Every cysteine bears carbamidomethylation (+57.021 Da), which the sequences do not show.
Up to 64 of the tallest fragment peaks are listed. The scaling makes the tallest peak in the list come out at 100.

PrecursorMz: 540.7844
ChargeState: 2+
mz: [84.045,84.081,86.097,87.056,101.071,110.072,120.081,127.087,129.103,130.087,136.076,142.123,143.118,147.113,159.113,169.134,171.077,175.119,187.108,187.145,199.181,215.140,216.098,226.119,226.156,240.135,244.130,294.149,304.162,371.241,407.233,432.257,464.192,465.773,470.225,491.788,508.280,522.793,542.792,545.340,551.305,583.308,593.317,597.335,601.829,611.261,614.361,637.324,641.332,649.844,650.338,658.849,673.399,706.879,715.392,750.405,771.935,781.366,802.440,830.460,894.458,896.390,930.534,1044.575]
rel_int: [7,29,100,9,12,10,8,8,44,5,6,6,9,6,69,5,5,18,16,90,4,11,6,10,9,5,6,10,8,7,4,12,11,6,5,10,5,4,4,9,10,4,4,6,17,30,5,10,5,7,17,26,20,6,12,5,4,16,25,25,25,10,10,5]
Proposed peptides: {"SVGSIETIM(+15.99)K": "confident"}
Modifications: oxidation on M9
Molecular formula: C45H81N11O17S
Theoretical neutral mass: 1079.5533 Da
Explained intensity: 41%
Measured neutral mass: 1079.554 Da
Order not fixed by the main ion series: S1-V2
Annotated peaks:
147.113	y1
294.149	y2
407.233	y3
508.280	y4
637.324	y5
750.405	y6
894.458	y8
187.108	b2
244.130	b3
129.103	y1-H2O
130.087	y1-NH3
830.460	y8-CH4SO
226.119	b3-H2O
159.113	a2
84.045	E-H2O immonium
84.081	K-NH3 immonium
86.097	L/I immonium

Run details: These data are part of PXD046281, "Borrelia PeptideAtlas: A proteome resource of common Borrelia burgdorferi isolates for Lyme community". The sample analysed here came from Borreliella burgdorferi.